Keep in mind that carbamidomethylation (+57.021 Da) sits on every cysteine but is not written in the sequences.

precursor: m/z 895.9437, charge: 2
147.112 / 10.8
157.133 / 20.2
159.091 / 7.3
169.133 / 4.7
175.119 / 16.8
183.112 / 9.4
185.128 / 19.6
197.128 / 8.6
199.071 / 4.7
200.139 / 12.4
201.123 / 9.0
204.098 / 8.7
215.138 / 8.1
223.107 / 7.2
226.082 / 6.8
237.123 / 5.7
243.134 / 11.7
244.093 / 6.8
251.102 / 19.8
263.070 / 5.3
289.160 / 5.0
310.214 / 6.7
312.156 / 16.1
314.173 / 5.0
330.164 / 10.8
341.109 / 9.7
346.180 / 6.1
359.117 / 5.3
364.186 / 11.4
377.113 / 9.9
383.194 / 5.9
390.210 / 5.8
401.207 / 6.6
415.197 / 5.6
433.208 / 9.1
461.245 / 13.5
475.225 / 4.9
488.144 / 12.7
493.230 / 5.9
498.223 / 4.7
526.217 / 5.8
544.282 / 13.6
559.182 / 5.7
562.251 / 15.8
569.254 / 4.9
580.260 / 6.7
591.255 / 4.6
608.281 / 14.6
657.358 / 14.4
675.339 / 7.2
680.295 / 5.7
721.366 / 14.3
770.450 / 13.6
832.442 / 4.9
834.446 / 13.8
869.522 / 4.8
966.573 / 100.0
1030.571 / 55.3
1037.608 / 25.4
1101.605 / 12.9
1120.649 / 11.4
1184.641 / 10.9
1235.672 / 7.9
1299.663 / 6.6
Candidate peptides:
1. ALENDM(ox)APVLIM(ox)ATNR: 0.99
Modifications: oxidation on M6 and oxidation on M12
Formula: C74H127N21O26S2
Mass error: +1.4 ppm
Explained intensity: 58%
Bonds covered: 11 of 15
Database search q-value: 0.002
Observed mass: 1789.873 Da
Peaks accounted for: 157.13 [a2]; 175.12 [y1]; 185.13 [b2]; 289.16 [y2]; 310.21 [internal-PVL]; 314.17 [b3]; 341.11 [internal-END-H2O]; 359.12 [internal-END]; 377.11 [internal-NDM(ox)]; 390.21 [y3]; 415.20 [internal-M(ox)APV]; 433.21 [internal-IM(ox)AT]; 461.25 [y4]; 526.22 [b5-NH3]; 544.28 [y5-CH4SO]; 591.26 [y5-NH3]; 608.28 [y5]; 721.37 [y6]; 770.45 [y7-CH4SO]; 834.45 [y7]; 869.52 [y8-CH4SO]; 966.57 [y9-CH4SO]; 1030.57 [y9]; 1037.61 [y10-CH4SO]; 1101.61 [y10]; 1184.64 [y11-CH4SO]; 1299.66 [y12-CH4SO]

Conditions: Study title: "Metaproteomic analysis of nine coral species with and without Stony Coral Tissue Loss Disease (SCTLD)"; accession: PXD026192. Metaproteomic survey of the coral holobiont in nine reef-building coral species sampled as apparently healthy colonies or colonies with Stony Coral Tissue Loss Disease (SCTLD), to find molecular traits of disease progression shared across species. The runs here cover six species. Experimental condition: organism: Meandrina meandrites; material: coral nubbin (tissue with skeleton). Protease for the digest: trypsin. Instrument = Orbitrap Fusion Lumos.